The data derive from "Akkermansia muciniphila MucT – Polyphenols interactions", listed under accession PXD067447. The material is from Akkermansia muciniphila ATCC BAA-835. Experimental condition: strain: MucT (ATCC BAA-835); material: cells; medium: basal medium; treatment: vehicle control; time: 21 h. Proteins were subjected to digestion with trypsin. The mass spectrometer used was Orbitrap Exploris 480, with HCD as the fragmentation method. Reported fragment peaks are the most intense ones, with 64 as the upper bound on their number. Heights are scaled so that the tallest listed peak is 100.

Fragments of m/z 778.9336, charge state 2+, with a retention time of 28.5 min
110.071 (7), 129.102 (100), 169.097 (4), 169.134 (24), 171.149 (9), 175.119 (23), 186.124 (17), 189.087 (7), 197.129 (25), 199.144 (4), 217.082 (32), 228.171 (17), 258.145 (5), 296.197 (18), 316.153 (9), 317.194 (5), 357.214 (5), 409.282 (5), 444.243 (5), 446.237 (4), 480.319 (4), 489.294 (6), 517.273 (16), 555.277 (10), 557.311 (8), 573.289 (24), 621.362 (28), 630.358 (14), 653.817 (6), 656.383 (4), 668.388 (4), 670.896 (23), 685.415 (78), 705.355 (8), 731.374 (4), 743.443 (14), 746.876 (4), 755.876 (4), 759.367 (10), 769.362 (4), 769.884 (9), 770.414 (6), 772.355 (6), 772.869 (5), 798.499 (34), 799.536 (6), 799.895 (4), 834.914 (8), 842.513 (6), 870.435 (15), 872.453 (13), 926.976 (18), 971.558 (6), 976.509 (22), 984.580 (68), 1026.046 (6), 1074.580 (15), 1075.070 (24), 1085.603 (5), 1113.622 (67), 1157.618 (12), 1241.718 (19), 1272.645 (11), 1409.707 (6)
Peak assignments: 175.119 -> y1, 489.294 -> y3, 685.415 -> y5, 798.499 -> y6, 984.580 -> y7, 1113.622 -> y8, 557.311 -> y8++, 1241.718 -> y9, 621.362 -> y9++, 670.896 -> y10++, 217.082 -> b2, 316.153 -> b3, 444.243 -> b4, 573.289 -> b5, 759.367 -> b6, 872.453 -> b7, 668.388 -> y5-NH3, 555.277 -> b5-H2O, 189.087 -> a2, 731.374 -> a6, 770.414 -> prec-NH3++, 169.134 -> internal PV-CO, 197.129 -> internal PV, 228.171 -> internal VK, 258.145 -> internal KE, 357.214 -> internal EVK
Call: SEVKEWLPVWKR
Posterior probability: 99%
Alternative assignments: none
Monoisotopic mass: 1555.8511 Da | Explained intensity: 56% | Bonds covered: 8 of 11 | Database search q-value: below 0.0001 | Species: Akkermansia muciniphila | Neutral mass: 1555.853 Da | Residues whose order the peaks leave open: S1-E2, P8-V9, W10-K11
Likely interfering peptide: GKPVVLAASTHDGEEVLIAEAAR/3 at m/z 778.42, with 186.124 -> b2, 317.194 -> y3, 446.237 -> y4, 517.273 -> y5, 630.358 -> y6, 743.443 -> y7, 842.513 -> y8, 971.558 -> y9, 1157.618 -> y11, 1272.645 -> y12, 1409.707 -> y13